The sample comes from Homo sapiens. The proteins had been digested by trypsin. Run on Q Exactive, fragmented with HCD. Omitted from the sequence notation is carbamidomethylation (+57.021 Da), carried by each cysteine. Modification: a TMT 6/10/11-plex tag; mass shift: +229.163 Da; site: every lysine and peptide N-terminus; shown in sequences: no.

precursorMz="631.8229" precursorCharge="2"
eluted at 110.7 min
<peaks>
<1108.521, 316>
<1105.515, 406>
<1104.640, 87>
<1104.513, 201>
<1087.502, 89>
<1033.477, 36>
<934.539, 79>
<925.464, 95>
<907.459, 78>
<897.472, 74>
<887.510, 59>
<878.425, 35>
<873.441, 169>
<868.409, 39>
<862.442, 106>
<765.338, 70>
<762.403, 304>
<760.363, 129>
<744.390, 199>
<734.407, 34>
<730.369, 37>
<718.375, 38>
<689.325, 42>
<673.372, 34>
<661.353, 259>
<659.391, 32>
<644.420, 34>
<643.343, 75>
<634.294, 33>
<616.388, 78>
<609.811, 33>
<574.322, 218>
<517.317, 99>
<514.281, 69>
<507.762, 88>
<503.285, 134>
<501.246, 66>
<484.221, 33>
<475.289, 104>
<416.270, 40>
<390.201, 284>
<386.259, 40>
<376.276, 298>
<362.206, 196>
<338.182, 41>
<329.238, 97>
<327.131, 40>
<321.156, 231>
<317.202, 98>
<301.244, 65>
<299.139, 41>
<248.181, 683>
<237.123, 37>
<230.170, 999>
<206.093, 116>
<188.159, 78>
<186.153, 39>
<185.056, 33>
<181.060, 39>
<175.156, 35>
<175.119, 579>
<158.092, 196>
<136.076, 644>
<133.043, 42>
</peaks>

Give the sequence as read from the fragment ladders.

In neutral form, the 2+ precursor at m/z 631.8229 has a mass of 1261.631 Da.

y ions in order from the C-terminus, measured from water plus a proton (19.018):
y1 175.119: +156.101 = R
y2 338.182: +163.063 = Y
y3 501.246: +163.064 = Y
y5 689.325: +188.079 = possibly G + M, or S + T (order not shown)
y6 760.363: +71.038 = A
y7 873.441: +113.078 = L/I
How far from the last y ion to MH+? 389.20 = C(+57.02) with the terminal +229.16

From a start of one proton (1.007), the b ions read from the N-terminal end:
b1 390.201: +389.194 = C(+57.02) with the terminal +229.16
b2 503.285: +113.084 = L/I
b3 574.322: +71.037 = A
b4 661.353: +87.031 = S
b5 762.403: +101.050 = T
b6 925.464: +163.061 = Y
Step from the last b ion to MH+ less water: 319.16 = possibly R + Y (order not shown)

Result: CIASTYYR, 1261.633 Da (calculated). The masses do not tell L from I, so that choice is not read from the ladders.

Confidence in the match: firm
Fragment assignments: 133.043 (immonium C(cam)); 136.076 (immonium Y); 158.092 (y1-NH3); 175.119 (y1); 230.170 (tag ion); 321.156 (y2-NH3); 338.182 (y2); 362.206 (a1); 390.201 (b1); 475.289 (a2); 484.221 (y3-NH3); 501.246 (y3); 503.285 (b2); 574.322 (b3); 643.343 (b4-H2O); 661.353 (b4); 689.325 (y5); 734.407 (a5); 744.390 (b5-H2O); 760.363 (y6); 762.403 (b5); 873.441 (y7); 897.472 (a6); 907.459 (b6-H2O); 925.464 (b6)